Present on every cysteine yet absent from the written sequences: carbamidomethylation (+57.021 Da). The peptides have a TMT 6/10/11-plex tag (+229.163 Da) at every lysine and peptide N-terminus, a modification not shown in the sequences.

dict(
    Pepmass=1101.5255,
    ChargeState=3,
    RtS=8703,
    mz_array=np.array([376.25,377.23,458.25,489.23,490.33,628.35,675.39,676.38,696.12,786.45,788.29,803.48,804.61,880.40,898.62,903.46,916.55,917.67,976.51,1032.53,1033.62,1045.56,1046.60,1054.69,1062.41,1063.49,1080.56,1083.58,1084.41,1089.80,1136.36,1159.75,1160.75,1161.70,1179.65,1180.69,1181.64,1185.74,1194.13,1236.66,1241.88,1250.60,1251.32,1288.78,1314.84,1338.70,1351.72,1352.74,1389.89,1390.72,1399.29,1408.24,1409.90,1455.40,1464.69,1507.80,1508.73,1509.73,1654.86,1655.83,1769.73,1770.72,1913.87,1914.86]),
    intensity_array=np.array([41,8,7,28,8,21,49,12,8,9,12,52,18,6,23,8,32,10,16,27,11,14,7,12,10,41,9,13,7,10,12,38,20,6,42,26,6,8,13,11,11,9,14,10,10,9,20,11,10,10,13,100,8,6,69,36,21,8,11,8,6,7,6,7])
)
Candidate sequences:
* DIGICDEFGDGVM(ox)DGSTEGGEIQWLK - high
Elemental formula: C136[13C]8H222N32[15N]2O50S2
Calculated mass: 3301.5525 Da
Precursor mass error: +0.7 ppm
Share of listed intensity explained: 72%
From protein: Hect e3 ubiquitin (PAPYR_5914, A0ABQ8UIW6)
Location: 153-178
Matched peaks:
m/z 803.48: y4+
m/z 675.39: y3+
m/z 1179.65: b8+
m/z 376.25: y1+
m/z 1063.49: b18-H2O++
m/z 1159.75: y8+
m/z 1507.80: b12+
m/z 916.55: y5+
m/z 489.23: y2+
m/z 1032.53: b7+
m/z 1180.69: b8+ isotope
m/z 898.62: y14++ or y5-H2O+
m/z 1508.73: b12+ isotope
m/z 628.35: b4+
m/z 1160.75: y8+ isotope
m/z 1351.72: b10+
m/z 804.61: y4+ isotope
m/z 976.51: y16++
m/z 1045.56: y6+
m/z 1194.13: b21++
m/z 676.38: y3+ isotope
m/z 1136.36: y19++
m/z 788.29: b5+
m/z 1033.62: b7+ isotope
m/z 1654.86: b13+
m/z 1352.74: b10+ isotope
m/z 1236.66: b9+
m/z 917.67: y5+ isotope
m/z 1314.84: b23++
m/z 1062.41: y18++
m/z 1288.78: y9+
m/z 1389.89: y10+
m/z 1390.72: y10+ isotope
m/z 786.45: y4-NH3+
m/z 1250.60: b22++
m/z 377.23: y1+ isotope
m/z 903.46: b6+
m/z 490.33: y2+ isotope
m/z 1655.83: b13+ isotope
m/z 1046.60: y6+ isotope
m/z 1770.72: b14+ isotope
m/z 458.25: b2+
m/z 1914.86: b16+ isotope
m/z 1769.73: b14+
m/z 1913.87: b16+
m/z 1455.40: b25-H2O++

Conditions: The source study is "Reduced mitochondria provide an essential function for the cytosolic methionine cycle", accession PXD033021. The sample was sourced from Paratrimastix pyriformis. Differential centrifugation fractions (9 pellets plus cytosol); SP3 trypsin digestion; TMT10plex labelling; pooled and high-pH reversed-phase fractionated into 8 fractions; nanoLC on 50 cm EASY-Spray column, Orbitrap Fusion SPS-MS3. The proteins underwent trypsin digestion. Fragment spectra were generated by CID and measured on Orbitrap Fusion. Fragment m/z values are accurate only to about 0.5.